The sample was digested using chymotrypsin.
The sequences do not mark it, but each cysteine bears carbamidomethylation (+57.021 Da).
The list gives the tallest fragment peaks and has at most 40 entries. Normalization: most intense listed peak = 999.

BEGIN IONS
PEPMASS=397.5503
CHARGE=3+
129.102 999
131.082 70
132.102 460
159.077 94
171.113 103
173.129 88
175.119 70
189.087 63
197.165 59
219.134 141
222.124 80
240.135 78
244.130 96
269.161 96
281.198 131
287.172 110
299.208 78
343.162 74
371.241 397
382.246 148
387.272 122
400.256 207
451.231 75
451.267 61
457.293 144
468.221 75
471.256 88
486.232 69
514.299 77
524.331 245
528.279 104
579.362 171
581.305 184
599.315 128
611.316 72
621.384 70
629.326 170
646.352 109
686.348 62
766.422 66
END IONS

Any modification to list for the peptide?
No modifications to list.

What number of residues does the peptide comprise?
Its length is 11 residues.

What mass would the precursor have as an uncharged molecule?
That works out to 1189.629 Da: (m/z − 1.00728) × 3.

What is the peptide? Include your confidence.
1. TGKLNDKQSSL | 0.99

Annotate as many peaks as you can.
a2 = 131.08 | y1 = 132.10 | b2 = 159.08 | y2 = 219.13 | b3-H2O = 269.16 | b3 = 287.17 | internal GKL = 299.21 | internal LND = 343.16 | b4-H2O = 382.25 | b4 = 400.26 | internal KLND = 471.26 | internal NDKQ = 486.23 | b5 = 514.30 | b6-H2O = 611.32 | b6 = 629.33

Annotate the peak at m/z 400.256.
m/z 400.256: b4, the first 4 residues (TGKL), charge 1+.